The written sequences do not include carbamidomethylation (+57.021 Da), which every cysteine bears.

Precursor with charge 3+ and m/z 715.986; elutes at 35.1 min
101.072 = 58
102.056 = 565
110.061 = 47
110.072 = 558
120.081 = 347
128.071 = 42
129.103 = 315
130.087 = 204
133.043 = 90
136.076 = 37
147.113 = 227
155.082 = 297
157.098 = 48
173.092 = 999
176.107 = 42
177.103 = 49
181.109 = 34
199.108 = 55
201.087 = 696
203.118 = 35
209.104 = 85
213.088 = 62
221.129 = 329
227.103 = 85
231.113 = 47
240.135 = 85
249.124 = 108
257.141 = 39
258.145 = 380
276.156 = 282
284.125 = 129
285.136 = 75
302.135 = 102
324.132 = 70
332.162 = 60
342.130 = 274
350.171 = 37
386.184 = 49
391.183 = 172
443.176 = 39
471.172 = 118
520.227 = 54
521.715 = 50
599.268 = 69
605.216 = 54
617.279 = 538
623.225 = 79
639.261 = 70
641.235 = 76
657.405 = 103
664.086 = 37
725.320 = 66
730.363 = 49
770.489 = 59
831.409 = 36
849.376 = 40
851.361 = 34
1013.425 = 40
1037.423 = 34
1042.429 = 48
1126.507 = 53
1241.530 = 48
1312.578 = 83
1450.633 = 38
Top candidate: AETFTFHADICTLPEDEK with a sodium ion in place of a proton (+21.982 Da) (unlocalised)
Probability correct: 90%
From protein: Albumin (ALB, P35747); Location: 527-544; Organism: Equus caballus
Explained peaks: 173.092 -> a2, 201.087 -> b2, 102.056 -> imm E, 110.072 -> imm H, 617.279 -> y5, 258.145 -> y2-H2O, 120.081 -> imm F, 221.129 -> internal TF-CO, 129.103 -> y1-H2O, 276.156 -> y2, 342.130 -> internal PED, 147.113 -> y1, 130.087 -> y1-NH3, 391.183 -> y3, 284.125 -> b3-H2O, 471.172 -> internal PEDE, 249.124 -> internal TF, 302.135 -> b3, 133.043 -> imm C(cam), 227.103 -> internal PE, 209.104 -> internal HA, 1312.578 -> y11, 285.136 -> internal FH, 599.268 -> y5-H2O, 725.320 -> y12++, 332.162 -> internal TFT-H2O, 199.108 -> internal PE-CO, 520.227 -> y4, 521.715 -> b9++, 386.184 -> internal TFH, 730.363 -> y6, 1241.530 -> y10, 1042.429 -> b9, 231.113 -> internal TF-H2O, 849.376 -> y14++, 257.141 -> internal FH-CO, 350.171 -> internal TFT, 831.409 -> y7, 181.109 -> internal HA-CO

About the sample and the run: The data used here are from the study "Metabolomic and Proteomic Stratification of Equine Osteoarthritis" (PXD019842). In terms of species, the sample is from Equus caballus. Synovial fluid from horses with varying osteoarthritis severity was analysed by label-free proteomics, both native and after ProteoMiner depletion. The study aims to find protein markers that stratify osteoarthritis severity. Sample conditions: material: synovial fluid; extract: native (no depletion). Protein cleavage by trypsin. These spectra were measured on Q Exactive.